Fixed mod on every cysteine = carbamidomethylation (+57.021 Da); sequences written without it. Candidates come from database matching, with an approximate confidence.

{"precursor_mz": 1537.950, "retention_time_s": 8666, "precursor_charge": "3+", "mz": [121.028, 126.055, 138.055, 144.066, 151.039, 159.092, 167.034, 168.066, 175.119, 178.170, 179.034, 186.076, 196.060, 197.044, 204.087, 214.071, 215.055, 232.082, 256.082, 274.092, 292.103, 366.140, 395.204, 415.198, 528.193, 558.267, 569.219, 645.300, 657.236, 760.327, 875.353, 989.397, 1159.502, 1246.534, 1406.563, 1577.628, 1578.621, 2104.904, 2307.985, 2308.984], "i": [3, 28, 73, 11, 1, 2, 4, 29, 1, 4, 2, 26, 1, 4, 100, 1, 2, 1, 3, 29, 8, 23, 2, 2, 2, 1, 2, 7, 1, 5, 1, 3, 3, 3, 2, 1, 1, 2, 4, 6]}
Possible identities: {"LDWLGN[+2506.9202]CSGLNDDSYGYR": "90%"}
PTMs: an N-glycan of composition HexNAc7Hex4Fuc1NeuAc1 on N6; Molecular formula: C187H287N33O99S; Calculated mass: 4610.8159 Da; Share of listed intensity explained: 86%; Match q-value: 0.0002; Source protein: Sodium/potassium-transporting ATPase subunit beta-1 (Atp1b1, P14094); Observed mass: 4610.828 Da
Peak assignments: 175.119 -> y1, 395.204 -> y3, 558.267 -> y4, 645.300 -> y5, 760.327 -> y6, 875.353 -> y7, 989.397 -> y8, 1159.502 -> y10, 1246.534 -> y11, 1406.563 -> y12, 1577.628 -> y14, 415.198 -> b3, 138.055 -> HexNAc fragment, 144.066 -> HexNAc fragment, 168.066 -> HexNAc-2H2O, 186.076 -> HexNAc-H2O, 204.087 -> HexNAc, 274.092 -> NeuAc-H2O, 292.103 -> NeuAc, 366.140 -> HexHexNAc, 528.193 -> Hex2HexNAc, 657.236 -> HexHexNAcNeuAc, 2104.904 -> Y0, 2307.985 -> Y1, 159.092 -> imm(W), 1578.621 -> y14 13C, 2308.984 -> Y1 13C

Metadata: Proteins reduced (DTT), alkylated (iodoacetamide), trypsin digested twice, desalted on C18/HLB; intact glycopeptides enriched by Oasis MAX and/or ZIC-HILIC in different orders; some treated with exoglycosidases; LC-MS/MS on Orbitrap Fusion Lumos with stepped collision energy. Conditions of this sample: organism: Mus musculus; material: brain; treatment: untreated; extract: C18 desalting, MAX then HILIC glycopeptide enrichment. The peptides result from digestion with trypsin. Instrument: Orbitrap Fusion Lumos, HCD.